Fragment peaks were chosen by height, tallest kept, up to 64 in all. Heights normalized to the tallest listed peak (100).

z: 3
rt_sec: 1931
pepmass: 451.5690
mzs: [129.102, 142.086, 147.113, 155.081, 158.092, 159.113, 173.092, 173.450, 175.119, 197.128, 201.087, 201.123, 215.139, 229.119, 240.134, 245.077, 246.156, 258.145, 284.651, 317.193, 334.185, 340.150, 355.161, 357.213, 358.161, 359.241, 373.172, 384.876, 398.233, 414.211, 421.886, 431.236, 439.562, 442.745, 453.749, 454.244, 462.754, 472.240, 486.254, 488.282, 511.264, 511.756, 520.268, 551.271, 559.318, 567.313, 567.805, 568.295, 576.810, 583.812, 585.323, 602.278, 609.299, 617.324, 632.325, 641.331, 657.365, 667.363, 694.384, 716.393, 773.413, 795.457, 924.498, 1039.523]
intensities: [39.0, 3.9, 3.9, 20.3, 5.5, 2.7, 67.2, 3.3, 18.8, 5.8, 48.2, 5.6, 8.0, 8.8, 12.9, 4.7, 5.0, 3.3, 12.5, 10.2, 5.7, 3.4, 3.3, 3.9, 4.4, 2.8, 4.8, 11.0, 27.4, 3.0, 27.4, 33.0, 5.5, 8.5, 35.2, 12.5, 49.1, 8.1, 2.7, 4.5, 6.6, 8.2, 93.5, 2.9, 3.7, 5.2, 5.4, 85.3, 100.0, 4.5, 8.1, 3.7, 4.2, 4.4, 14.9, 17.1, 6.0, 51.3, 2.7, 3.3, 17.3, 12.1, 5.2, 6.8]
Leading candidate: AEIDEKVHNAAR
P(correct): 99%
Elemental formula: C56H93N19O20 | Precursor mass error: +0.5 ppm | Intensity explained: 80% | Backbone bonds with an ion: 11 of 11 | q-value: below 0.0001 | Precursor neutral mass: 1351.685 Da
Peak identities: 158.09 y1-NH3+, 173.09 a2+, 175.12 y1+, 201.09 b2+, 201.12 int ID-CO, 229.12 int ID, 240.13 int EK-H2O, 245.08 int DE, 246.16 y2+, 258.15 int EK, 284.65 y5++, 317.19 y3+, 334.19 y6++, 340.15 int EID-H2O, 355.16 int DEK-H2O, 357.21 int EKV, 358.16 int EID, 373.17 int DEK, 384.88 y10+++, 398.23 y7++, 414.21 y4-NH3+, 431.24 y4+, 453.75 y8-H2O++, 454.24 y8-NH3++, 462.75 y8++, 472.24 int DEKV, 486.25 int IDEK, 511.26 y9-H2O++, 511.76 y9-NH3++, 520.27 y9++, 551.27 y5-NH3+, 567.81 y10-H2O++, 568.30 y5+, 576.81 y10++, 632.33 y11-H2O++, 641.33 y11++, 667.36 y6+, 795.46 y7+, 924.50 y8+, 1039.52 y9+

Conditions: Study of urolithin metabolism by gut Enterocloster species. Cultures of E. asparagiformis, E. citroniae and E. pacaense were treated with urolithin M6 or DMSO vehicle, and untargeted proteomics was used to find proteins induced by the urolithin, leading to a 10-hydroxy urolithin dehydroxylase operon (uxd). Sample details: material: cell lysate; treatment: vehicle (DMSO); time: 4 h. Protease for the digest: trypsin. Spectra were acquired on Orbitrap Fusion.